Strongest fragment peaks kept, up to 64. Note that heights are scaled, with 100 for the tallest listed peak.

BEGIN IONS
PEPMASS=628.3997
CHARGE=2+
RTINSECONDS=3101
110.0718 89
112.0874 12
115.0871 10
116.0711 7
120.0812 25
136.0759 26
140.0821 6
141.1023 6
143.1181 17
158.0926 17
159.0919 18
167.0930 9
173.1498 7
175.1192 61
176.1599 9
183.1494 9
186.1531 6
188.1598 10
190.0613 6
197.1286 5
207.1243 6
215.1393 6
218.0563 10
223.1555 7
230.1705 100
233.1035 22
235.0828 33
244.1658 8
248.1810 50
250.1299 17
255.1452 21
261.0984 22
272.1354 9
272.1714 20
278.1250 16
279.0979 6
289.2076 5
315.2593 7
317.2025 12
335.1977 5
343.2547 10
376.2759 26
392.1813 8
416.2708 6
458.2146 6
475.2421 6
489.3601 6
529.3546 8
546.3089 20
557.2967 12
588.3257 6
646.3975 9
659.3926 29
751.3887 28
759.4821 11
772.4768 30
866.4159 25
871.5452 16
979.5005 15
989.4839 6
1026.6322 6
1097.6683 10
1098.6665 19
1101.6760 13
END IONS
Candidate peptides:
* (tmt)-STQILVIPR | 0.99
Modified residues: a TMT 6/10/11-plex tag on the N-terminus | Intensity explained: 32% | Backbone bonds with an ion: 7 of 8 | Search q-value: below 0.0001
Interpreted peaks: 175.1192 y(1) | 272.1714 y(2) | 317.2025 b(1) | 546.3089 b(3) | 659.3926 b(4) | 772.4768 b(5) | 871.5452 b(6) | 158.0926 y(1)-NH3 | 255.1452 y(2)-NH3 | 289.2076 a(1) | 112.0874 immonium R-NH3 | 230.1705 cleaved tag

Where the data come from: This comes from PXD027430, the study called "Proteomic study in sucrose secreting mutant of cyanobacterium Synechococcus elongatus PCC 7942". Material from Synechococcus elongatus PCC 7942 = FACHB-805 was analysed. Recorded for this sample: strain: PCC 7942. The protease used was trypsin. Acquired on Q Exactive HF.